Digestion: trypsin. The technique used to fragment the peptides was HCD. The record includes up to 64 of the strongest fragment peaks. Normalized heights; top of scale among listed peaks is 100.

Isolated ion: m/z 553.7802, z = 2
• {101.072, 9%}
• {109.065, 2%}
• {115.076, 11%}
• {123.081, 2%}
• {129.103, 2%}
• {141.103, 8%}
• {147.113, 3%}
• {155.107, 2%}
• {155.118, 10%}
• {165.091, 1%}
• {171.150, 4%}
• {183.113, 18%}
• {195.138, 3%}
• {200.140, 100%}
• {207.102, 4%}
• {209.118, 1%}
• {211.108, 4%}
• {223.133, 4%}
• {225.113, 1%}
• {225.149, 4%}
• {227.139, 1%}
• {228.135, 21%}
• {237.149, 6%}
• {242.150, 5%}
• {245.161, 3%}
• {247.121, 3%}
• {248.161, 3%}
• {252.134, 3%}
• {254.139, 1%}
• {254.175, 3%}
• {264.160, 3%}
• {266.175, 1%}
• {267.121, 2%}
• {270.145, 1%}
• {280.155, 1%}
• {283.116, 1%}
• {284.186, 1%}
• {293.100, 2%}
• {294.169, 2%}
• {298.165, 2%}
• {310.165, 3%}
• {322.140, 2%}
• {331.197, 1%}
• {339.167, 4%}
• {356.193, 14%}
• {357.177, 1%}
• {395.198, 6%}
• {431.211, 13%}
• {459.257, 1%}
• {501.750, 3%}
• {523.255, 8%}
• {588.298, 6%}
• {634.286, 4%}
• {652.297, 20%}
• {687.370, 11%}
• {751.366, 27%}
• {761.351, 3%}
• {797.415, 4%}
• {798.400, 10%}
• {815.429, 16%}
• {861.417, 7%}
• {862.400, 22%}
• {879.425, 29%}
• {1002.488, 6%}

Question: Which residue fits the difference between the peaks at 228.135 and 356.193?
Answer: Delta = 128.058; match: glutamine (Q) (residue mass 128.059).

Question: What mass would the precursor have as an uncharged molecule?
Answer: Neutral mass: 1105.546 Da; formula: (m/z − 1.00728) × 2.

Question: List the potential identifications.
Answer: NIQVEQM[Oxidation]TK
Estimated confidence: near certain, 99%
Lower-ranked matches: n/a

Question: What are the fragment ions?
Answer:
ion	m/z
imm Q	101.07
y1-H2O+	129.10
y1+	147.11
a2+	200.14
b2-NH3+	211.11
b2+	228.14
int IQ	242.15
y2+	248.16
y3-CH4SO+	331.20
b3-NH3+	339.17
b3+	356.19
int QVE	357.18
y3+	395.20
y7-H2O++	431.21
y4-CH4SO+	459.26
y4+	523.26
y5-CH4SO+	588.30
y5-H2O+	634.29
y5+	652.30
y6-CH4SO+	687.37
y6+	751.37
y7-CH4SO+	815.43
y7-H2O+	861.42
y7-NH3+	862.40
y7+	879.43